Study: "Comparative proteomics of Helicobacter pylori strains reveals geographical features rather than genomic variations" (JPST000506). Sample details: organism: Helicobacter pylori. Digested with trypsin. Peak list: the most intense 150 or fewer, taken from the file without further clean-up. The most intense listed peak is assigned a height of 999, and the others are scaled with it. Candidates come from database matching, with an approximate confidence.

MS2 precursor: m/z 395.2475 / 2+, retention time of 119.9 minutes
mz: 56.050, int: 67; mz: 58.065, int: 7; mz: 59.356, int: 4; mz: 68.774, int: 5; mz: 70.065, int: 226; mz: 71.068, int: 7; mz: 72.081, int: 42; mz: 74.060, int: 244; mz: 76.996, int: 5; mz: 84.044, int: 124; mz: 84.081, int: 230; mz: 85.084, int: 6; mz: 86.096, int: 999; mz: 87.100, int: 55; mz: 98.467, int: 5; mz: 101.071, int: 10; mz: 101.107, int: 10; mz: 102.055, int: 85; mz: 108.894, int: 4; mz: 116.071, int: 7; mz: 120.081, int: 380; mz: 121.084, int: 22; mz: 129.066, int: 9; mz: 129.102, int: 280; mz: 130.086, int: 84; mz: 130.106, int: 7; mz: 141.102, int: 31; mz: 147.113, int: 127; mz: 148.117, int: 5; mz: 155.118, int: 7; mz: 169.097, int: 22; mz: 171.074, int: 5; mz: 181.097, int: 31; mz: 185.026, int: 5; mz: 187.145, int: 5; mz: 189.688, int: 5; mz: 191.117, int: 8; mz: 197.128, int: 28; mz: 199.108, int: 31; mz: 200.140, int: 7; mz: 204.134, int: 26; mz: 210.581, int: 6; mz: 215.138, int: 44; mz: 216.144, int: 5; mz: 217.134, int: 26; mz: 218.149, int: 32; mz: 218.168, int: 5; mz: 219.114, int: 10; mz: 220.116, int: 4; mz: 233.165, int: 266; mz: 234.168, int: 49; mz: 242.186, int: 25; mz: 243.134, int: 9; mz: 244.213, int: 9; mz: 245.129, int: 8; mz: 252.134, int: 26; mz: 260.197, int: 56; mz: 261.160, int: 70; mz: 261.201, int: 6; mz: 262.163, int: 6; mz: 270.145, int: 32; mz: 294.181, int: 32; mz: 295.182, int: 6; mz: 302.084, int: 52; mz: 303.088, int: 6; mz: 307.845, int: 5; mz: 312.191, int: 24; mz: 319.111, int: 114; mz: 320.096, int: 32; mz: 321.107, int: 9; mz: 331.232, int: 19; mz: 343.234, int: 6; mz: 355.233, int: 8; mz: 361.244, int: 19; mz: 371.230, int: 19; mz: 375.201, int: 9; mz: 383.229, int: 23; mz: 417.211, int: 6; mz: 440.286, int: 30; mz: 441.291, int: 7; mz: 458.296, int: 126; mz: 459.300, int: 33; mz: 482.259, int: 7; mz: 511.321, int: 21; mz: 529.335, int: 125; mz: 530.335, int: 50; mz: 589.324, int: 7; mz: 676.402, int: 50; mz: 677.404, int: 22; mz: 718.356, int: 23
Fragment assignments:
70.065 imm. P
71.068 imm. P M+1
74.060 imm. T
84.081 imm. K-NH3
85.084 imm. K-NH3 M+1
86.096 imm. L/I
87.100 imm. L/I M+1
101.107 imm. K
120.081 imm. F
121.084 imm. F M+1
129.102 y(1)-H2O
130.086 y(1)-NH3
130.106 y(1)-H2O M+1
141.102 int(AP-CO)
147.113 y(1)
148.117 y(1) M+1
169.097 int(AP)
181.097 int(PT-H2O)
187.145 int(TL-CO)
191.117 int(FA-CO)
197.128 int(TL-H2O)
199.108 int(PT)
215.138 int(TL)
216.144 int(TL) M+1
219.114 int(FA)
233.165 a(2)
234.168 a(2) M+1
242.186 y(2)-H2O
252.134 int(APT-H2O)
260.197 y(2)
261.160 b(2)
261.201 y(2) M+1
262.163 b(2) M+1
270.145 int(APT)
294.181 int(PTL-H2O)
295.182 int(PTL-H2O) M+1
312.191 int(PTL)
343.234 y(3)-H2O
361.244 y(3)
383.229 int(APTL)
417.211 int(FAPT)
440.286 y(4)-H2O
441.291 y(4)-H2O M+1
458.296 y(4)
459.300 y(4) M+1
511.321 y(5)-H2O
529.335 y(5)
530.335 y(5) M+1
676.402 y(6)
677.404 y(6) M+1
Possible peptides:
1. LFAPTLK - good, 90%
2. LFAPTIK - speculative, 5%
Leucine and isoleucine cannot be told apart here.
Monoisotopic mass: 788.4796 Da
Precursor error: +1.0 ppm
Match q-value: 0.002
Taxon: Helicobacter pylori
Stretches of unproven order: none